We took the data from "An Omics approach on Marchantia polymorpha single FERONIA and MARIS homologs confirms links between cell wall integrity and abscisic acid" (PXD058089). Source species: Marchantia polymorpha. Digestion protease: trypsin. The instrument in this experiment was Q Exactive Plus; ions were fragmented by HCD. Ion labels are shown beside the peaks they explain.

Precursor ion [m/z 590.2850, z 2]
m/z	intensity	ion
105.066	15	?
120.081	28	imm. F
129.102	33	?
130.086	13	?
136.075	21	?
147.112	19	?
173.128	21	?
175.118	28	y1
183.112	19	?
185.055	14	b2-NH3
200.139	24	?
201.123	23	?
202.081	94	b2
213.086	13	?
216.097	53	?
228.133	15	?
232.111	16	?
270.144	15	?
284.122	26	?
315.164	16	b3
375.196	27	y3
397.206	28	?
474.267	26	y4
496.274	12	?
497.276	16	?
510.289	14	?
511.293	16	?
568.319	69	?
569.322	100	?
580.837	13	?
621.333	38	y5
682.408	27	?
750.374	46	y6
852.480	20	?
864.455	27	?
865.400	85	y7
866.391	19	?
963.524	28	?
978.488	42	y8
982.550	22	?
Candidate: SNLDEFVAER (0.99)
Molecular formula: C50H78N14O19
Calculated monoisotopic mass: 1178.5568 Da
Precursor mass error: -1.1 ppm
Explained intensity: 38%
Backbone bonds with an ion: 7 of 9
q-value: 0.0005
From protein: J domain-containing protein (MARPO_0055s0055, A0A2R6WV98)
Protein positions: 282-291
Neutral mass: 1178.555 Da